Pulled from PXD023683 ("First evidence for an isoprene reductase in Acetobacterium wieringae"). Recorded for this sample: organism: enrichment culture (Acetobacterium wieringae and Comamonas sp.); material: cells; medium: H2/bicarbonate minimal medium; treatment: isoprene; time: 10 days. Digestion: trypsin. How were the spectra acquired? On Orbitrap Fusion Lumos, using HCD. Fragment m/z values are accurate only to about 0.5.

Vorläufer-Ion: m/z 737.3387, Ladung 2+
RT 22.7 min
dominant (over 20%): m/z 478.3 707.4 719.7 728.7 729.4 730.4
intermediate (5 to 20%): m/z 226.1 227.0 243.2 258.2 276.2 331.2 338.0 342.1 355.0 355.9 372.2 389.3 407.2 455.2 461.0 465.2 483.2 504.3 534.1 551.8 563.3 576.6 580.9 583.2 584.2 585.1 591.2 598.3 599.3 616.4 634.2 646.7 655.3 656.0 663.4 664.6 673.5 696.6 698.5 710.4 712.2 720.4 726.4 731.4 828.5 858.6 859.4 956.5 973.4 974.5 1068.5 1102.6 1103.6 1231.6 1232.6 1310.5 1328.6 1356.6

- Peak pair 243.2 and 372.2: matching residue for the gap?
  A gap of 129.0 fits glutamate (E), residue mass 129.0.

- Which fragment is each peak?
  m/z 276.2: y2
m/z 389.3: y3
m/z 504.3: y4
m/z 730.4: y6
m/z 858.6: y7
m/z 973.4: y8
m/z 1102.6: y9
m/z 551.8: y9^2+
m/z 1231.6: y10
m/z 673.5: y11^2+
m/z 243.2: b2
m/z 372.2: b3
m/z 258.2: y2-18
m/z 956.5: y8-17
m/z 478.3: y8-18^2+
m/z 1328.6: y11-17
m/z 226.1: b2-17
m/z 483.2: b4-18
m/z 598.3: b5-18
m/z 726.4: b6-18
m/z 1068.5: b9-17
m/z 728.7: p-18^2+
m/z 731.4: y6 iso1
m/z 859.4: y7 iso1

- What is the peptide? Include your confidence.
    QNEEDKPEDLEK (almost certain, 99%)

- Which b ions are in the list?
  b2 and b3.

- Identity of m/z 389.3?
  What appears at m/z 389.3 is y3, namely the last 3 residues (LEK), charge 1+.